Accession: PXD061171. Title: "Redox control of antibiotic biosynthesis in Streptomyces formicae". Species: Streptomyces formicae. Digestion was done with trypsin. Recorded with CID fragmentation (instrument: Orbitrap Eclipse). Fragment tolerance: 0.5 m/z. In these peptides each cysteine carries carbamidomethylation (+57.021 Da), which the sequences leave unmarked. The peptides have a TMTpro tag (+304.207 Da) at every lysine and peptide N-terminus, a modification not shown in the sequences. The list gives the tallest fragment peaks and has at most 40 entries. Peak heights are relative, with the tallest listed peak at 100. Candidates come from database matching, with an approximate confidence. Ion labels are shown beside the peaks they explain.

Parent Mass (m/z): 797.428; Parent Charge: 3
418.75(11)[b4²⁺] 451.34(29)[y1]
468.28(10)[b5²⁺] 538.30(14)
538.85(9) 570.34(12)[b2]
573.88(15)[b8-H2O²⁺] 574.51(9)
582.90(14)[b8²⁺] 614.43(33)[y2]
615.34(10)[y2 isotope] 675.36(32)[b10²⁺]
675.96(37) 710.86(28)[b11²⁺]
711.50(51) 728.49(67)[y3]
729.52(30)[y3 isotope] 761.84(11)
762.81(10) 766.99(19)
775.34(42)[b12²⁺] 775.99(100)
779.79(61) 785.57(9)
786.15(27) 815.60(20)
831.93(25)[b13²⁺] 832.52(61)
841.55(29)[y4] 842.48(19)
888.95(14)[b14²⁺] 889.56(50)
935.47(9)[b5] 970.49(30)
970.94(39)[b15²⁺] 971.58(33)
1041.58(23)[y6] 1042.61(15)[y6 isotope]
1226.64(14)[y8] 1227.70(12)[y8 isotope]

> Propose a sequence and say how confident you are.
{"QHHEVGTAGQAEINYK": "99%"}

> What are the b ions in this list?
b2, b4, b5, b8, b10, b11, b12, b13, b14 and b15.

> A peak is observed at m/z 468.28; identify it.
At m/z 468.28: b5²⁺, corresponding to the first 5 residues (QHHEV), charge 2+.

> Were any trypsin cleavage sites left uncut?
The peptide contains none.

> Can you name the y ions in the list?
y1, y2, y3, y4, y6 and y8.